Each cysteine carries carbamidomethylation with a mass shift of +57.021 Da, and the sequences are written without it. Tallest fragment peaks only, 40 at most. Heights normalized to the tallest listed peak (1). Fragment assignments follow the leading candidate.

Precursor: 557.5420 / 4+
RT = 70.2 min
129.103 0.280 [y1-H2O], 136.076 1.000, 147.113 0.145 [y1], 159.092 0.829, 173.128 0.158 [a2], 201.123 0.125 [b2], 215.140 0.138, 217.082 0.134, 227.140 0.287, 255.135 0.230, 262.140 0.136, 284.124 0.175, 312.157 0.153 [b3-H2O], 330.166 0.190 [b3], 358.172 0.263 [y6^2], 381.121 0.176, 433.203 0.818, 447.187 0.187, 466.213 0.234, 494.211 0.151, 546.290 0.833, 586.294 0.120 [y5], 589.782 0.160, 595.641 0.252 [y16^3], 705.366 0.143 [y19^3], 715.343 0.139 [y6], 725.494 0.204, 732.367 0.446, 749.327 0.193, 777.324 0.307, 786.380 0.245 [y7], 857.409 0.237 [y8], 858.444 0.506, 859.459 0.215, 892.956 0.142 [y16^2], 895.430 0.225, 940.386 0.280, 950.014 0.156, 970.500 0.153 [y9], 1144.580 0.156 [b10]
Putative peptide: LSEITDLKDELLAAEHSQSK, very strong
Modifications: none | Molecular formula: C95H159N25O36 | Precursor error: +0.4 ppm | Species: Rattus norvegicus | Measured neutral mass: 2226.139 Da | Order taken from the database: T5-E10, H16-S19
Probable second peptide in the scan: YCGLPGEYWLGNDK, 3+, precursor 557.92. Ions: 262.140 [y2] | 381.121 [b3] | 433.203 [y4] | 494.211 [b4] | 546.290 [y5] | 732.367 [y6] | 777.324 [b7] | 895.430 [y7] | 940.386 [b8]

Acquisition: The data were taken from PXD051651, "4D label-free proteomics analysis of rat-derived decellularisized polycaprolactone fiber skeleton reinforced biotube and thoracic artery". Sample: Rattus norvegicus. Recorded for this sample: material: decellularized polycaprolactone fiber reinforced biotube. For digestion, trypsin was used. Recorded with HCD fragmentation (instrument: Orbitrap Fusion).